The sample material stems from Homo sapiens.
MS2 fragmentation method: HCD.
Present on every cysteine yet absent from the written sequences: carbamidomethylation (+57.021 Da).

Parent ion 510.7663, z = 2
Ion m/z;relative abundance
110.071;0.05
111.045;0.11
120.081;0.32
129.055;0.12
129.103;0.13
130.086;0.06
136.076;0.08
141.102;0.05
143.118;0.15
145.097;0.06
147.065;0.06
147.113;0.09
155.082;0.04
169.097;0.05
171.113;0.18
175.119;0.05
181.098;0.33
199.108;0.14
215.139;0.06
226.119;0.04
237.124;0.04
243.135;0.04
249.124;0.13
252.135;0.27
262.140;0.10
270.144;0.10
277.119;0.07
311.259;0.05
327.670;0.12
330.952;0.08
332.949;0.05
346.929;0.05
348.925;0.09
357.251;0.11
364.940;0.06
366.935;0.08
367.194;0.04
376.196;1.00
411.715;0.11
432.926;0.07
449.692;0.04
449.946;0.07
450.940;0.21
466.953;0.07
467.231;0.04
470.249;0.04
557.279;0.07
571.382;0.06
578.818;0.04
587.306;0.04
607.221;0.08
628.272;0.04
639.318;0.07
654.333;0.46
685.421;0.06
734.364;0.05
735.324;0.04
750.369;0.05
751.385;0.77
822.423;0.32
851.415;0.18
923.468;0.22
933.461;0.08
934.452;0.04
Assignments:
175.12 y1 +R
470.25 y4 +HTG
557.28 y5 +S
654.33 y6 +P
327.67 y6²⁺
751.39 y7 +P
376.20 y7²⁺
822.42 y8 +A
411.72 y8²⁺
923.47 y9 +T
199.11 b2 +PT
270.14 b3 +A
367.19 b4 +P
734.36 y7-NH3
181.10 b2-H2O
252.14 b3-H2O
171.11 a2
141.10 AP-CO internal
169.10 AP internal
110.07 immonium H
Putative peptide: PTAPPSHTGR
Assignment confidence: 99%
Other candidates: n/a
Chemical formula: C43H69N15O14 | Calculated monoisotopic mass: 1019.5148 Da | Mass error: +3.1 ppm | Bonds covered: 7 of 9 | Protein match: G-protein coupled receptor family C group 5 member B (GPRC5B, Q9NZH0) | Protein's organism: Homo sapiens | Neutral mass: 1019.518 Da